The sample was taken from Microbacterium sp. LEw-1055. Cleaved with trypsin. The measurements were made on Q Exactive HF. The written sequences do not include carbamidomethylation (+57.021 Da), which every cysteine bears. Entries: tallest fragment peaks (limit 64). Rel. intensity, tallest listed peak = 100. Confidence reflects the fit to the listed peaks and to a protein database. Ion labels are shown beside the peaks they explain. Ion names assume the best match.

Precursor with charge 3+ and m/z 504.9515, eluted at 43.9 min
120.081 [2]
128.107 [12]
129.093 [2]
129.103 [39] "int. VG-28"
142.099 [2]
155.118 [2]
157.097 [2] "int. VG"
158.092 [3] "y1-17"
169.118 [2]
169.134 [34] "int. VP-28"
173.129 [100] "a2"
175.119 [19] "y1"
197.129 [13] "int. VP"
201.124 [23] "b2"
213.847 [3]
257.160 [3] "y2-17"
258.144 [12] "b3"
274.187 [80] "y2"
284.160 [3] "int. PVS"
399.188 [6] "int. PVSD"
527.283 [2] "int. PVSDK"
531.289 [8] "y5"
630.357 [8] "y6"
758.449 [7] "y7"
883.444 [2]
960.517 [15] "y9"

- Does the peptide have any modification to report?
  No.

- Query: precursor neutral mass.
  First m/z − 1.00728, then × 3: 1511.833 Da.

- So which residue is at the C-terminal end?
  Arginine [R].

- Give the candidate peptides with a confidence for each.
  TVGVPVSDKVAADVR (0.99)